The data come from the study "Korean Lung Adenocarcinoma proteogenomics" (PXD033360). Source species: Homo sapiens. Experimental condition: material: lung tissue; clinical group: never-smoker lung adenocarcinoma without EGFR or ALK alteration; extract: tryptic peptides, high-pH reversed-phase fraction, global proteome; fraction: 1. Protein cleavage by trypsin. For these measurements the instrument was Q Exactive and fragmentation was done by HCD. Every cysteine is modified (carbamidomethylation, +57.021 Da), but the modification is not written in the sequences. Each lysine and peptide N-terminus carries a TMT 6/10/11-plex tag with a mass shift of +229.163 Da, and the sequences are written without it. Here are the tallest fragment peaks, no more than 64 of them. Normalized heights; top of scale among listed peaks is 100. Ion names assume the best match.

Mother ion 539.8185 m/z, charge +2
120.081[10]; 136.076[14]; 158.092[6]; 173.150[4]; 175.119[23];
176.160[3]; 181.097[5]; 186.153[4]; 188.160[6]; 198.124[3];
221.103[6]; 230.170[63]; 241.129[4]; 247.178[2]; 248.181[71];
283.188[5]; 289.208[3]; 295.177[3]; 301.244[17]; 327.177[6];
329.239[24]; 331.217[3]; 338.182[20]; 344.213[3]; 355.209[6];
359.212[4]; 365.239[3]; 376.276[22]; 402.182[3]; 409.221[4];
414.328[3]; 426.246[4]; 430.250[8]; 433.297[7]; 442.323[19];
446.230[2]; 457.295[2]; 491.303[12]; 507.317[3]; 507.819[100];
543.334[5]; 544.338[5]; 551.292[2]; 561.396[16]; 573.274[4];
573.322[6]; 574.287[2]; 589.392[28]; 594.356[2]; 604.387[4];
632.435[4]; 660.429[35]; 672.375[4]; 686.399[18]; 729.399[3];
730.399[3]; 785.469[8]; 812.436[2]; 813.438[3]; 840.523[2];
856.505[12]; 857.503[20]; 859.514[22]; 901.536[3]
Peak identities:
175.119	y1+
329.239	b1+
442.323	b2+
589.392	b3+
660.429	b4+
158.092	y1-NH3+
355.209	y3-CH4SO+
402.182	y3-NH3+
426.246	y4-CH4SO+
686.399	y6-CH4SO+
840.523	b6-CH4SO+
301.244	a1+
414.328	a2+
561.396	a3+
632.435	a4+
507.819	precursor-CH4SO++
120.081	immonium F
230.170	whole tag
Possible identities:
1. VLFAPM[Oxidation]R: 95%
Formula: C47[13C]4H84N11[15N]O11S | Calculated mass: 1077.6208 Da | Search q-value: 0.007